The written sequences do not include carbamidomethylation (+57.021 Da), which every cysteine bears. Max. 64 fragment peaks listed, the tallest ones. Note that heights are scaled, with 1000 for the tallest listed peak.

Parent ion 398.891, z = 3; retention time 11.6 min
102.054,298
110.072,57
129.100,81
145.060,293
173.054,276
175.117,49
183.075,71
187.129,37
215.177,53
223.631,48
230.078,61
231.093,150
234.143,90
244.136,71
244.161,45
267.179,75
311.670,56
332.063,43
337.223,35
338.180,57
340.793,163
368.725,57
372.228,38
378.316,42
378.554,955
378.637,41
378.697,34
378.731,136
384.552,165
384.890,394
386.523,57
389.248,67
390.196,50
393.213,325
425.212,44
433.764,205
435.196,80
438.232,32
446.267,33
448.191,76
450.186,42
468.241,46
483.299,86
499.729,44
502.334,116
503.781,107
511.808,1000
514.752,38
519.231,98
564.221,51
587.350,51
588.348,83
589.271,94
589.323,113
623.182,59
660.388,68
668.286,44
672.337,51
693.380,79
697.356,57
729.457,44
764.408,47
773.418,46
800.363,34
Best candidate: [+43.0058]-EGVHGGLINKK
Reliability: 0.90
PTMs: carbamylation on the N-terminus
Theoretical neutral mass: 1193.6517 Da
Source protein: Profilin-1 (PFN1, P07737)
Location: 117-127
Species: Homo sapiens
Residues the ladder does not order: G5-L7, N9-K11
Fragment ions: {"511.808": "y10++", "393.213": "precursor-NH3+++", "102.054": "Imm-E", "145.060": "a1", "173.054": "b1", "433.764": "y8++", "502.334": "y4", "483.299": "y9++", "129.100": "y1-H2O", "448.191": "b4-H2O", "389.248": "y3", "230.078": "b2", "110.072": "Imm-H", "729.457": "y7", "372.228": "y3-NH3"}

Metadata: The sample is from Homo sapiens. Digestion was done with trypsin. For these measurements the instrument was 6550 iFunnel Q-TOF LC/MS.